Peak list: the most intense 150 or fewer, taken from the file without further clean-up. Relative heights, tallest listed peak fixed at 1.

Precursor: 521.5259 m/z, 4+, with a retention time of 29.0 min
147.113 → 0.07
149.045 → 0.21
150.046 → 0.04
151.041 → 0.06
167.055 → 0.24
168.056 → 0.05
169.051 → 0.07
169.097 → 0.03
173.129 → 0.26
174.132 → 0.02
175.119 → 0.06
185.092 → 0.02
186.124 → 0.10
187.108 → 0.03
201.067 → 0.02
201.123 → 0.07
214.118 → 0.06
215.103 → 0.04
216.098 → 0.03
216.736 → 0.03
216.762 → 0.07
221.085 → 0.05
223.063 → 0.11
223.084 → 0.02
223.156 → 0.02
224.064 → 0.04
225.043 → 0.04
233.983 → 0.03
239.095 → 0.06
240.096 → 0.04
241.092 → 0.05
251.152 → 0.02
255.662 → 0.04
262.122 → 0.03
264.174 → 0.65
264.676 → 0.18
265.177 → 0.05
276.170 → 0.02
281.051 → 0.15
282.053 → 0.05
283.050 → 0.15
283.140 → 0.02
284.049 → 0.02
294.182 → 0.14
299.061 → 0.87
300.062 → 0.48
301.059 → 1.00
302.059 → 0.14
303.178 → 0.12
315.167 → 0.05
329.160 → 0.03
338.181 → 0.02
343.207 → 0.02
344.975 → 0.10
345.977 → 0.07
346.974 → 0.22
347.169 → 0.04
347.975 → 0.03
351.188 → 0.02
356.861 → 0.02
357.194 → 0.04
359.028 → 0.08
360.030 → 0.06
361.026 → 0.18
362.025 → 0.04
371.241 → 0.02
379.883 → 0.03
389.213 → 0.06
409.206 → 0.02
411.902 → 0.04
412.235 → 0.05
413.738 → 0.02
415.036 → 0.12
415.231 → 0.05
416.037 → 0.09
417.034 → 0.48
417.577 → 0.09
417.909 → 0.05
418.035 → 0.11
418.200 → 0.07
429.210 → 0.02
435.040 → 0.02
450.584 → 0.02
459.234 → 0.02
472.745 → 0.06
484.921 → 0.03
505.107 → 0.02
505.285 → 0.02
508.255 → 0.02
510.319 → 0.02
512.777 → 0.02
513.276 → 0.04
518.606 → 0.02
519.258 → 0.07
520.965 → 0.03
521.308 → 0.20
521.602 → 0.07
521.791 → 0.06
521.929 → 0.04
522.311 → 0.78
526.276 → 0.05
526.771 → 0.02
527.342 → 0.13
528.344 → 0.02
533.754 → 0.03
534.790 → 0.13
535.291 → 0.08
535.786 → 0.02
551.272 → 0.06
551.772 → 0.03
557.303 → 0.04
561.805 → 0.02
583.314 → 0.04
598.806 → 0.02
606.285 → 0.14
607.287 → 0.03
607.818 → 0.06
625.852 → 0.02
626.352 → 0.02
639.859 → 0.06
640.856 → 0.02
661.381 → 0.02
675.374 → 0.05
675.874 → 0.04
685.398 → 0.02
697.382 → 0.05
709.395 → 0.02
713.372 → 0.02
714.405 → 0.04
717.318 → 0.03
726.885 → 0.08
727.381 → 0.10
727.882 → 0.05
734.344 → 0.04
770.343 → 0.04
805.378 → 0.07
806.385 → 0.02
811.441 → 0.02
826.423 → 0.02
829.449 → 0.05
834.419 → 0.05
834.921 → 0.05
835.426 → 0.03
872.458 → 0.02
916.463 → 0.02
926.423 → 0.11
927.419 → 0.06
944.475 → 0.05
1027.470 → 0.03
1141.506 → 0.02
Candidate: KNGFTLHRNPIAQSTDGAR 0.90
Modifications: none
Chemical formula: C88H143N31O28
Calculated mass: 2082.0719 Da
Error: +1.3 ppm
Cleavages seen: 9 of 18
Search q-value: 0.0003
Source protein: F-box/SPRY domain-containing protein 1 (Fbxo45, Q8K3B1)
Location: 127-145
Species: Mus musculus
Neutral mass: 2082.074 Da
Ion assignments:
606.285: y6+
534.790: b9++
303.178: y3+
535.291: b9++ 13C
418.200: y4+
519.258: y5+
805.378: y8+
175.119: y1+
389.213: b10+++
639.859: b11++
675.374: b12++
526.276: b9-NH3++
734.344: y7+
675.874: b12++ 13C
583.314: b10++
717.318: y7-NH3+
607.287: y6+ 13C
508.255: y10++
450.584: b12+++
283.140: b3-NH3+
806.385: y8+ 13C
356.861: b9+++

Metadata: The sample is from Mus musculus. The sample: strain: NRAS-mutated mouse melanoma cells; material: cultured melanoma cells; medium: HAM F-12 with 10% fetal bovine serum; extract: anti-ARAF immunoprecipitation, on-bead tryptic digest. Digestion: trypsin. Peptides were fragmented with HCD and the spectra were recorded on Q Exactive HF-X.